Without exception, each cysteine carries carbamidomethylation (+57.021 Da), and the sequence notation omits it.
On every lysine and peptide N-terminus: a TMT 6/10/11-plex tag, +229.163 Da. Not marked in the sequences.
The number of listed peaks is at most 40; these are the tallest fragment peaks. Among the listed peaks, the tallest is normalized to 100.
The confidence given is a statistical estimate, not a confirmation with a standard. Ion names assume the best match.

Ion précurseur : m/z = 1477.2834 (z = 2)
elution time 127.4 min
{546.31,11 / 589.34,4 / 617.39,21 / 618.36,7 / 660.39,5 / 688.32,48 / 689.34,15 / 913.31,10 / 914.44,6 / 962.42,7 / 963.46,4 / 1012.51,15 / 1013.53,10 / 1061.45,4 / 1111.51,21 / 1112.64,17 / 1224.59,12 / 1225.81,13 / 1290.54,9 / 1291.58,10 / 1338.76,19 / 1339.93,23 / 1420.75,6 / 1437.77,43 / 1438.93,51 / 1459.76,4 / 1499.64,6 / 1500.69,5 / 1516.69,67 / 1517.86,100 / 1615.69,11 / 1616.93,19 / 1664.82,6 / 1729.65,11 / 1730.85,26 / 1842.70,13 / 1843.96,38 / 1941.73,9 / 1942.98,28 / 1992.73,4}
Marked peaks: 1517.86 is b13-NH3+, 1516.69 is y13+, 688.32 is b5+, 1437.77 is b12+, 617.39 is b4+, 1111.51 is b9+, 1338.76 is b11+, 1112.64 is b9+ iso1, 689.34 is b5+ iso1, 1012.51 is b8+, 1842.70 is y16+, 1224.59 is b10+, 546.31 is b3+, 1615.69 is y14+, 1729.65 is y15+, 913.31 is b7+, 1013.53 is b8+ iso1, 1941.73 is y17+, 1290.54 is y11+, 618.36 is b4+ iso1, 962.42 is y8+, 914.44 is b7+ iso1, 1499.64 is y13-NH3+, 1420.75 is b12-NH3+, 1500.69 is y13-NH3+ iso1, 660.39 is a5+, 589.34 is a4+, 1061.45 is y9+, 963.46 is y8+ iso1
Top hit: STQAAPQVVLNVPETQVTCLENGLR
Probability correct: 99%
Share of listed intensity explained: 70%
Bonds covered: 12 of 24
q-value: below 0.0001
Protein match: Mitochondrial-processing peptidase subunit beta (Pmpcb, Q9CXT8)
Taxon: Mus musculus
Precursor neutral mass: 2952.552 Da
Order not fixed by the main ion series: S1-Q3, P6-Q7, P13-E14, T15-Q16, T18-R25

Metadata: Sample species: Mus musculus. Hippocampus lysis, trypsin digestion, TMT 10-plex labelling, pooling, C18 cleanup, sequential TiO2/Fe-NTA phosphoenrichment (flow-through for total proteome), high-pH reversed-phase fractionation; DDA on Orbitrap Eclipse with HCD MS2 or SPS MS3. The sample: strain: C57BL/6J background; material: hippocampus; time: postnatal day 20; extract: total proteome (phospho-enrichment flow-through), high-pH reversed-phase fraction; tmt mix: 5 control and 5 Ndr1/2 double knockout hippocampi; fraction: high-pH fraction 4. The protease used was trypsin. MS/MS on Orbitrap Eclipse, fragmentation by CID. MS2 resolution: low (0.5 m/z tolerance).